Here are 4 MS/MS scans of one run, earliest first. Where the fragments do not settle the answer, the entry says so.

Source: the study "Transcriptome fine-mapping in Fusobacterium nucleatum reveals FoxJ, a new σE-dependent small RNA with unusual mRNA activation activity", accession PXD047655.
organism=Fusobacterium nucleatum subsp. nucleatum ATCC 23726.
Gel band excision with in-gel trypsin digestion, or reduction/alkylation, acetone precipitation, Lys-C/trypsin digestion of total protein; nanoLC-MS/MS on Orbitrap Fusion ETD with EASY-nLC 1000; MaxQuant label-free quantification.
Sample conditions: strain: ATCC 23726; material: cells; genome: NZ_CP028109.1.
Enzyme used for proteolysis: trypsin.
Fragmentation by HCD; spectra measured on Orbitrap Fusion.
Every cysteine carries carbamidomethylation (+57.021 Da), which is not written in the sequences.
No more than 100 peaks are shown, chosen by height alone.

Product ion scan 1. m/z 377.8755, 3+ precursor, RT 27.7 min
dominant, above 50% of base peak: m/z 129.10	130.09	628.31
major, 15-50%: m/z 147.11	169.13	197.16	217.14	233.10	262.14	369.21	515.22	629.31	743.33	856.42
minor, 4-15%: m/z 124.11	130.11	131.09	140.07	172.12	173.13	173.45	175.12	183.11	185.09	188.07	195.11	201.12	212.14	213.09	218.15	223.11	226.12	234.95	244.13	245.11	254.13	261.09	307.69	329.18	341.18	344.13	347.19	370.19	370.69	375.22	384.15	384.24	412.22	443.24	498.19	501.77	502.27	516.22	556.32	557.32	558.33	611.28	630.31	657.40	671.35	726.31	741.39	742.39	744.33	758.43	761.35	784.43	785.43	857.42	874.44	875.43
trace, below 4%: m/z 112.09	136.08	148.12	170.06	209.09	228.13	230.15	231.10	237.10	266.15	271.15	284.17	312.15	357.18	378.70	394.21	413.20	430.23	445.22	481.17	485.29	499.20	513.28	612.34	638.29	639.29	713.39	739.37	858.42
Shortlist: no reliable match
Observed mass: 1130.605 Da

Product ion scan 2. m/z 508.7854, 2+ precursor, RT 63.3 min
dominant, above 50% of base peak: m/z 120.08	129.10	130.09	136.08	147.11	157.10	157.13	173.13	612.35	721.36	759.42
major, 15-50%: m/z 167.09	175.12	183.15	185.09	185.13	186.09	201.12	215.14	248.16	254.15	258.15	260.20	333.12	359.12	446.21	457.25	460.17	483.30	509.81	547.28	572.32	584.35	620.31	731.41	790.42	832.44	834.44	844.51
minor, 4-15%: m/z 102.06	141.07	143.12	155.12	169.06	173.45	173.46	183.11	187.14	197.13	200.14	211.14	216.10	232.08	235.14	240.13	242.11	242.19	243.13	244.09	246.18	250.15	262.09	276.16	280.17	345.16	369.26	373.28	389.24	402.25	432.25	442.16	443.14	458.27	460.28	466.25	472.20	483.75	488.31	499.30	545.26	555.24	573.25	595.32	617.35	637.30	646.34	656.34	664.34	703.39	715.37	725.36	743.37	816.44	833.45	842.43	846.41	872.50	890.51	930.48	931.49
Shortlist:
#1 LSGIVN(+0.98)GIDK [90%]
#2 LSGIVN(+0.98)GDIK [5%]
Two adjacent residues could be the other way round.
PTMs: deamidation on N6
Chemical formula: C44H77N11O16
Error: +1.2 ppm
Bonds covered: 6 of 9
Organism: Fusobacterium nucleatum
Observed mass: 1015.556 Da
Identified fragments (best match):
129.10 → y1-H2O
130.09 → y1-NH3
147.11 → y1
173.13 → a2
183.11 → b2-H2O
201.12 → b2
240.13 → b3-H2O
258.15 → b3
432.25 → y4
547.28 → y5
646.34 → y6
Likely co-fragmented peptide: ALTNEDILK, 2+, precursor 508.78. Ions: b2 185.13, y2 260.20, y3 373.28, y4 488.31, y5 617.35, y7 832.44

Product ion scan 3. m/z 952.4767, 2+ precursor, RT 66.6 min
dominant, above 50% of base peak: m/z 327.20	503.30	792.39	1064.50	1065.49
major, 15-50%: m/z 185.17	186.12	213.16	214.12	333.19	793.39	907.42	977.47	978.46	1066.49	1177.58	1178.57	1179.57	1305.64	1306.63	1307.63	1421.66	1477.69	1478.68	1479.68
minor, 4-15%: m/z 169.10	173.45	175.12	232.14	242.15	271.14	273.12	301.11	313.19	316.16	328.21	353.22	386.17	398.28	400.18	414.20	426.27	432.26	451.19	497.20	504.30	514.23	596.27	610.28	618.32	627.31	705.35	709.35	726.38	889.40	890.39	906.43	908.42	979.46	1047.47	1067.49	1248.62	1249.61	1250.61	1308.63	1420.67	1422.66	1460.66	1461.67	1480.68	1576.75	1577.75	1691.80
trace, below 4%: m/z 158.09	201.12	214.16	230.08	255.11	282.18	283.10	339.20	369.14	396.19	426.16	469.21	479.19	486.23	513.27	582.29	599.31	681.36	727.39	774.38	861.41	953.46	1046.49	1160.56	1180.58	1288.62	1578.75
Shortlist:
#1 IVNVGDGAISAN(+0.98)SSDAVTGR [70%]
#2 IVNVGDGAISANSSDAVTGR selected as M+1 [25%]
The 1 Da shift has two readings: isotope or deamidation.
Organism: Fusobacterium nucleatum
Observed mass: 1902.939 Da
Identified fragments (best match):
158.09 → y1-NH3
175.12 → y1
185.17 → a2
186.12 → internal VN-CO
201.12 → internal IS
213.16 → b2
214.12 → internal VN
214.16 → b2+i
230.08 → internal GDG
232.14 → y2
242.15 → internal GAI
271.14 → internal NVG
301.11 → internal GDGA
313.19 → internal VNV
316.16 → y3-NH3
327.20 → b3
328.21 → b3+i
333.19 → y3
386.17 → internal NVGD
398.28 → a4
426.27 → b4
432.26 → y4
503.30 → y5
504.30 → y5+i
618.32 → y6
705.35 → y7
709.35 → b8-NH3
726.38 → b8
727.39 → b8+i
774.38 → y8-H2O
792.39 → y8
793.39 → y8+i
889.40 → y9-H2O
890.39 → y9-NH3
907.42 → y9
908.42 → y9+i
978.46 → y10
979.46 → y10+i
1047.47 → y11-H2O
1065.49 → y11
1066.49 → y11+i
1067.49 → y11+2i
1160.56 → y12-H2O
1178.57 → y12
1179.57 → y12+i
1180.58 → y12+2i
1249.61 → y13
1250.61 → y13+i
1288.62 → y14-H2O
1306.63 → y14
1307.63 → y14+i
1308.63 → y14+2i
1421.66 → y15
1422.66 → y15+i
1460.66 → y16-H2O
1461.67 → y16-H2O+i
1478.68 → y16
1479.68 → y16+i
1480.68 → y16+2i
1577.75 → y17
1578.75 → y17+i
1691.80 → y18

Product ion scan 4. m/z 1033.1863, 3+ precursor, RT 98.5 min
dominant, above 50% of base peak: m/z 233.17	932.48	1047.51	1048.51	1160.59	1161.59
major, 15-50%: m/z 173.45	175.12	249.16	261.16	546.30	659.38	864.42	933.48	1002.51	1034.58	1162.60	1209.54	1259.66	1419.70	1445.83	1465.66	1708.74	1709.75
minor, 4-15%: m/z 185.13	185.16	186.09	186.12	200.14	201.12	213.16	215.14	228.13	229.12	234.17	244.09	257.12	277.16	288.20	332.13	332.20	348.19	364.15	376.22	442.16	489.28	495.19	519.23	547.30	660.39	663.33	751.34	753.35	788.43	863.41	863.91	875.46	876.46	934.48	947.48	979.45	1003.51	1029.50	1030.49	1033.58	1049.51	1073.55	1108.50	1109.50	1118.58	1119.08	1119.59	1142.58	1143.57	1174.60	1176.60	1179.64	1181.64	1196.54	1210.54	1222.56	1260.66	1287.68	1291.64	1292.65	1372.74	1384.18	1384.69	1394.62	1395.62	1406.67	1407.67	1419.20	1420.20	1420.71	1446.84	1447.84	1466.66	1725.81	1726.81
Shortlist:
#1 FLAGQTEDIRTNTYDLVLN(+0.98)GSEIGGGSIR [99%]
PTMs: deamidation on N19
Chemical formula: C133H213N37O48
Error: +0.2 ppm
Bonds covered: 15 of 28
Organism: Fusobacterium nucleatum
Observed mass: 3096.537 Da
Identified fragments:
175.12 → y1
185.13 → internal LA
185.16 → internal LV-CO
186.09 → internal GQ
201.12 → internal SI
213.16 → internal LV
228.13 → internal IGG
229.12 → internal DI
233.17 → a2
234.17 → a2+i
257.12 → internal AGQ
261.16 → b2
288.20 → y2
332.20 → b3
489.28 → y5
546.30 → y6
547.30 → y6+i
659.38 → y7
660.39 → y7+i
788.43 → y8
863.41 → b15^2
863.91 → b15^2+i
864.42 → b15^2+2i
875.46 → y9
876.46 → y9+i
932.48 → y10
933.48 → y10+i
934.48 → y10+2i
1029.50 → y11-H2O
1030.49 → y11-NH3
1047.51 → y11
1048.51 → y11+i
1049.51 → y11+2i
1118.58 → y21^2
1119.08 → y21^2+i
1119.59 → y21^2+2i
1142.58 → y12-H2O
1143.57 → y12-H2O+i
1160.59 → y12
1161.59 → y12+i
1162.60 → y12+2i
1259.66 → y13
1260.66 → y13+i
1372.74 → y14
1419.20 → y27^2
1419.70 → y27^2+i
1420.20 → y27^2+2i
1420.71 → y27^2+3i
1725.81 → b15
1726.81 → b15+i